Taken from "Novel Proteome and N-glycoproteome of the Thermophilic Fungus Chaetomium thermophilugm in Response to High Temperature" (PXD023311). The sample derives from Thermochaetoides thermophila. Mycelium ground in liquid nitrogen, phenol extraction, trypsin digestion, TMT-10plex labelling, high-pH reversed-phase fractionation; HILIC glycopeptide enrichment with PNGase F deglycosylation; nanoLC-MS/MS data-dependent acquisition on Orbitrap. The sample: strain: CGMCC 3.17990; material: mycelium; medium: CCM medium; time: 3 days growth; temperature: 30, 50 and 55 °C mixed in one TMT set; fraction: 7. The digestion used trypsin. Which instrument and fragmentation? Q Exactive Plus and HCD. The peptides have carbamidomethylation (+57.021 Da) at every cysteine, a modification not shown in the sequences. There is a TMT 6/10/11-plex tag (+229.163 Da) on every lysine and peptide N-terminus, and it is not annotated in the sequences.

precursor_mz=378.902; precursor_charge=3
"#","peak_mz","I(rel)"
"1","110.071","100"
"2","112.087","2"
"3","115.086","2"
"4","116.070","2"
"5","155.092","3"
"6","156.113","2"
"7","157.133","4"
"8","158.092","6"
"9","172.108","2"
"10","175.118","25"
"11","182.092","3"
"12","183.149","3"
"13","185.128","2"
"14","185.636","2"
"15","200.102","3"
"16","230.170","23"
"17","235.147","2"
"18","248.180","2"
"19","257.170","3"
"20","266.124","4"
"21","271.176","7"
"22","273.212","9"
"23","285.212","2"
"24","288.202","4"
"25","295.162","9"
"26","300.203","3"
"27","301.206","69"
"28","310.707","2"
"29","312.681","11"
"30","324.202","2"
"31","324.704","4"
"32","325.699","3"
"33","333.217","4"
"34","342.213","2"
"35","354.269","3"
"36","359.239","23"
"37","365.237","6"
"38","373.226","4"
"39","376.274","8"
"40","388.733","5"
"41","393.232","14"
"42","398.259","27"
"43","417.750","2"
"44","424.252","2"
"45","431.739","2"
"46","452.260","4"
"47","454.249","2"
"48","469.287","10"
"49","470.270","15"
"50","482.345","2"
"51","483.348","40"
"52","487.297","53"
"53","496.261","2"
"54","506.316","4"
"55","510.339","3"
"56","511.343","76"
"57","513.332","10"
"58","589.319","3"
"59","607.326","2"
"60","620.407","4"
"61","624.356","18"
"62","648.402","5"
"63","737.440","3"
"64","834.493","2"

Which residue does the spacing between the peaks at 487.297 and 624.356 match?
Spacing 137.059 -> histidine (H), residue mass 137.059.

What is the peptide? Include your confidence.
APLHQALR
Confidence in the match: almost certain

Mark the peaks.
Imm-H = 110.071, Imm-R-NH3 = 112.087, int. AL-CO = 157.133, y1-NH3 = 158.092, int. QA-CO = 172.108, y1 = 175.118, int. AL = 185.128, int. QA = 200.102, cleaved tag = 230.170, int. HQ = 266.124, y2-NH3 = 271.176, a1 = 273.212, y2 = 288.202, b1 = 301.206, y5^2 = 312.681, b4^2 = 324.704, y3-NH3 = 342.213, y3 = 359.239, prec-NH3^3 = 373.226, b5^2 = 388.733, b2 = 398.259, y7^2 = 417.750, b6^2 = 424.252, y4-H2O = 469.287, y4-NH3 = 470.270, a3 = 483.348, y4 = 487.297, b3 = 511.343, y5-NH3 = 607.326, a4 = 620.407, y5 = 624.356, b4 = 648.402, y6 = 737.440, y7 = 834.493